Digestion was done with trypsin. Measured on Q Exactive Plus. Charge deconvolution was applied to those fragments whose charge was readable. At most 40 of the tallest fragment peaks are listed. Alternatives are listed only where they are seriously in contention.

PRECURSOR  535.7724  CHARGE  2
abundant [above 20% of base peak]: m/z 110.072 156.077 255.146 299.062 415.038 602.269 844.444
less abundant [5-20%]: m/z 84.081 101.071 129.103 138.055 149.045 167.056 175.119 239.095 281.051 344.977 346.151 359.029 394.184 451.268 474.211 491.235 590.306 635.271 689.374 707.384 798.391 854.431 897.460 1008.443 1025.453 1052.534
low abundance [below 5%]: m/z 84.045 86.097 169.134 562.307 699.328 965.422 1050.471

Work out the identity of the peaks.
  156.077 y1 +H
  255.146 y2 +V
  451.268 y4 +PV
  707.384 y7 +GAQ
  844.444 y8 +H
  346.151 b3-H2O
  474.211 b5-H2O
  602.269 b6-H2O
  699.328 b7-H2O
  798.391 b8-H2O
  897.460 b9-H2O
  394.184 int HGAQ
  491.235 int PHGAQ
  84.045 imm(E-H2O)
  101.071 imm(Q)
  110.072 imm(H)

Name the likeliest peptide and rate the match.
EPHGAQPVVH
Match probability: 0.99

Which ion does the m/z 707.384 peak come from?
The annotation at m/z 707.384 is y7, which stands for the last 7 residues (GAQPVVH), charge 1+.

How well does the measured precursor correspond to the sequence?
Using the theoretical m/z of 535.7725, one obtains an error of -0.2 ppm.